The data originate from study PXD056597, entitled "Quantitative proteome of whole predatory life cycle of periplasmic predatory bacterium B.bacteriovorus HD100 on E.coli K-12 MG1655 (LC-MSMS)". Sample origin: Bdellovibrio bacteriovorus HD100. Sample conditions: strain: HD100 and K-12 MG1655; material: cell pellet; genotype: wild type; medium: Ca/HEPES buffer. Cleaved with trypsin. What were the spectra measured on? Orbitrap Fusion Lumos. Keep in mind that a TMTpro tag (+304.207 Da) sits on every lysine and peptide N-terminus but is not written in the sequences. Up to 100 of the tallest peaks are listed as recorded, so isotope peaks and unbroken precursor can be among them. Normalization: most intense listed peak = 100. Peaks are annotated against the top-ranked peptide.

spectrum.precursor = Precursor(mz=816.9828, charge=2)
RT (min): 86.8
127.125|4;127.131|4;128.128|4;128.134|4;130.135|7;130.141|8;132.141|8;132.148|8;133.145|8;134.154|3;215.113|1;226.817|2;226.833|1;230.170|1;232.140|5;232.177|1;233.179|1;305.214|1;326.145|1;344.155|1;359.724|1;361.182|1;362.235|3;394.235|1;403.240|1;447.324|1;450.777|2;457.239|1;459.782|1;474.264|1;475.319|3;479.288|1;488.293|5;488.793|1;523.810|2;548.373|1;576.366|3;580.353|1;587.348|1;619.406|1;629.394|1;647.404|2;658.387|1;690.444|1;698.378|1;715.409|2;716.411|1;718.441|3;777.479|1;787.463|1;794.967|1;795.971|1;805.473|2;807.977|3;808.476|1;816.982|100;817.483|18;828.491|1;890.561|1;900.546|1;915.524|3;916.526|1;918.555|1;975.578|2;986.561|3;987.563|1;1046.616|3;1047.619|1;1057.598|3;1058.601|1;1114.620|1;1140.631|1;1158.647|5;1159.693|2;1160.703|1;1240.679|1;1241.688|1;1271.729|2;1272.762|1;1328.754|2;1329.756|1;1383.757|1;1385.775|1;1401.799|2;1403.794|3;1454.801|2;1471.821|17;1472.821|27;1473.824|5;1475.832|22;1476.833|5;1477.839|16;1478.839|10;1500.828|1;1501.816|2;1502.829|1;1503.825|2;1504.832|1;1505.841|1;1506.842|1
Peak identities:
- y(2), 232.140
- y(3), 361.182
- y(4), 474.264
- y(5), 587.348
- y(6), 658.387
- y(7), 715.409
- y(8), 828.491
- y(9), 915.524
- y(10), 986.561
- y(11), 1057.598
- y(12), 1158.647
- y(13), 1271.729
- b(1), 362.235
- b(2), 475.319
- b(3), 576.366
- b(4), 647.404
- b(5), 718.441
- b(6), 805.473
- b(7), 918.555
- b(8), 975.578
- b(9), 1046.616
- b(10), 1159.693
- y(2)-NH3, 215.113
- y(3)-NH3, 344.155
- y(4)-NH3, 457.239
- y(7)-NH3, 698.378
- y(12)-H2O, 1140.631
- b(4)-H2O, 629.394
- b(6)-H2O, 787.463
- b(7)-H2O, 900.546
- a(2), 447.324
- a(3), 548.373
- a(4), 619.406
- a(5), 690.444
- a(6), 777.479
- a(7), 890.561
- precursor-H2O 2+, 807.977
- precursor 2+, 816.982
- cleaved tag, 305.214
- reporter, 127.125
- reporter, 127.131
- reporter, 128.128
- reporter, 128.134
- reporter, 130.135
- reporter, 130.141
- reporter, 132.141
- reporter, 132.148
- reporter, 133.145
- reporter, 134.154
- y(7) isotope, 716.411
- precursor-H2O 2+ isotope, 808.476
- precursor 2+ isotope, 817.483
- y(9) isotope, 916.526
- y(10) isotope, 987.563
- b(9) isotope, 1047.619
- y(11) isotope, 1058.601
- b(10) isotope, 1160.703
Peptide call: GLTAASLGALLEGR
Confidence in the match: confident
Other contenders: none found
PTMs: only the fixed ones; Molecular formula: C65[13C]7H126N18[15N]2O22; Calculated monoisotopic mass: 1631.9531 Da; Precursor mass error: -1.3 ppm; Backbone bonds with an ion: 12 of 13; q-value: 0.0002; Protein: CTP synthase (pyrG, Q6MPP0); Residues: 19-32; Organism: Bdellovibrio bacteriovorus; Observed mass: 1631.951 Da; Residues whose order the peaks leave open: G13-R14